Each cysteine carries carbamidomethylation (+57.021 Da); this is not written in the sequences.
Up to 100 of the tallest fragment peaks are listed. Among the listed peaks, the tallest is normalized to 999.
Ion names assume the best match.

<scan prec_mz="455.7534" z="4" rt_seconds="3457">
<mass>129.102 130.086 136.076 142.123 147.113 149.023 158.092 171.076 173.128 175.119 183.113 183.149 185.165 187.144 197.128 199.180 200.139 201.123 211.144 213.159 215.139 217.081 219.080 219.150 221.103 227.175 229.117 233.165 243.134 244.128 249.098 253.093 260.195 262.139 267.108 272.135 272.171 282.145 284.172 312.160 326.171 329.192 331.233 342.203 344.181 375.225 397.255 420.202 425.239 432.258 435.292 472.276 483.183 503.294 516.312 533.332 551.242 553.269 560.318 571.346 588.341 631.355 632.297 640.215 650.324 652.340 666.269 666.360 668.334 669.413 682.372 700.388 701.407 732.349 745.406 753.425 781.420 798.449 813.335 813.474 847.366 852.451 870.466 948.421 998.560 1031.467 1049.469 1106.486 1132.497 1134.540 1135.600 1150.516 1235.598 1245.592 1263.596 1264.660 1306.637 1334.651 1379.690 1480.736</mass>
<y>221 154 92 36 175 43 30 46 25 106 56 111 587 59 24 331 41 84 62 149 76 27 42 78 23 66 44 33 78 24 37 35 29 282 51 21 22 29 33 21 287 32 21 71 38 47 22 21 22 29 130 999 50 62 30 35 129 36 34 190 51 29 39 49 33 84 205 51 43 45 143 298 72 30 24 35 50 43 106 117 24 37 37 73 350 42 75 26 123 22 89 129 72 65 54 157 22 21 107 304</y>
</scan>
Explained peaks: 147.113: y1 +K, 331.233: y3 +LA, 533.332: y5 +TT, 745.406: y7 +PD, 998.560: y9 +PR, 1264.660: y11 +EH, 1379.690: y12 +D, 1480.736: y13 +T, 227.175: b2 +II, 129.102: y1-H2O, 130.086: y1-NH3, 200.139: y2-H2O, 201.123: y2-NH3, 199.180: a2, 483.183: int(TDEH), 668.334: int(PRPDTT)
Peptide matches:
1. IIITDEHPRPDTTLAK - very high, 99%
Modifications: none
Monoisotopic mass: 1818.9840 Da
Precursor mass error: +0.3 ppm
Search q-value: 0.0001
From protein: Acetyl-CoA acetyltransferase, cytosolic (A0A5K4F2Y1)
Organism: Schistosoma mansoni

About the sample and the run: The sample under study is from Schistosoma mansoni. Conditions of this sample: material: male head; time: adult, 45 days after mouse infection; sex: male. Proteolysis: trypsin.